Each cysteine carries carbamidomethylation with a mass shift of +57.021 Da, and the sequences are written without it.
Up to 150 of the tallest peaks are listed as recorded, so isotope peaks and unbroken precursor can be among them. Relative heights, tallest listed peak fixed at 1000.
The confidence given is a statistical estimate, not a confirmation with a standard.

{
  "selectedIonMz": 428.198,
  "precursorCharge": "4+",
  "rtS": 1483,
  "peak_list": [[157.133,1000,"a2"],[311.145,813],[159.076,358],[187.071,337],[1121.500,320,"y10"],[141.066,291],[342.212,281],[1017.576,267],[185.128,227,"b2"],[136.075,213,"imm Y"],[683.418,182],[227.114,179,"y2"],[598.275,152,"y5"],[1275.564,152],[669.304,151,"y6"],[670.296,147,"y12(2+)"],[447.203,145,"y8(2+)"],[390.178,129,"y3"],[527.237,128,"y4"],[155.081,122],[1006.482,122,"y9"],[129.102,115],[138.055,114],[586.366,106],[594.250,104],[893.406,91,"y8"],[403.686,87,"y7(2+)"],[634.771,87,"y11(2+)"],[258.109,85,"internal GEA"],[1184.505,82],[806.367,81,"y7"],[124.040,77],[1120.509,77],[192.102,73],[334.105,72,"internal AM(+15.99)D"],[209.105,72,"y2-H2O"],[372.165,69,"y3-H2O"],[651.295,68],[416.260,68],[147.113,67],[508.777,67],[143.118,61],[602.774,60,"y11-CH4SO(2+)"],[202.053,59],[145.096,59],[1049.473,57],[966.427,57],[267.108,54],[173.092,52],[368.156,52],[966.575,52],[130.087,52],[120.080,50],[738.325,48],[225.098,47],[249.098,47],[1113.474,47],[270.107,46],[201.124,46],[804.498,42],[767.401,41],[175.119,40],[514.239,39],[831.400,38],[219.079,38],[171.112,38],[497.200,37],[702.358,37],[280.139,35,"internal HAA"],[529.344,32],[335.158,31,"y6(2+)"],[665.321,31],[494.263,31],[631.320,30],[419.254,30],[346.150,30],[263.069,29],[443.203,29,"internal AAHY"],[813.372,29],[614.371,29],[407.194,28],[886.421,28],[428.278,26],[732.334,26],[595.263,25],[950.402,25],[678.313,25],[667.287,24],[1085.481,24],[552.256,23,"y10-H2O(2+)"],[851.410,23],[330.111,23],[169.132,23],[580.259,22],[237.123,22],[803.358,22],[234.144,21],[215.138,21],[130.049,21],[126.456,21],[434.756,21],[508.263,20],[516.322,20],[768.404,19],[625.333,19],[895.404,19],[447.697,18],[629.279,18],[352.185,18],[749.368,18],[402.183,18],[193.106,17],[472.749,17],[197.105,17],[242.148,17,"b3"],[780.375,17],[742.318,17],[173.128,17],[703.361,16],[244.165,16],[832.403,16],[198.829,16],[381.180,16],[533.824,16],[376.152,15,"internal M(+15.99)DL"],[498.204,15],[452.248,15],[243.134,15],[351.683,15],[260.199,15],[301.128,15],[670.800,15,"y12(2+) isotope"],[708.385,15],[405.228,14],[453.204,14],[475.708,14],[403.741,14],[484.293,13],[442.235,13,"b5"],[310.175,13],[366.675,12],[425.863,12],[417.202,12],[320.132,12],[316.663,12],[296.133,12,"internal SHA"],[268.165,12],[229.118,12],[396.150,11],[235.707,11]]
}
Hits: {"ALGEAM(+15.99)DLSHAAHYAH": 0.99}
Elemental formula: C73H108N22O24S; Calculated mass: 1708.7628 Da; Intensity explained: 37%; Cleavages seen: 13 of 15; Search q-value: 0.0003; Species: Sordaria macrospora; Observed mass: 1708.763 Da; Specificity: one end was not made by the enzyme

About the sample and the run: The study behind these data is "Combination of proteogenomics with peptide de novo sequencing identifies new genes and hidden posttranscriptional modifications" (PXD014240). This one is from Sordaria macrospora. Conditions of this sample: strain: R19027 (wild type); genotype: wild type; genome: PRJNA391581; material: mycelium; time: 7 days; medium: BMM liquid medium; method: trypsin digestion, pH 8. Proteolytic enzyme: trypsin.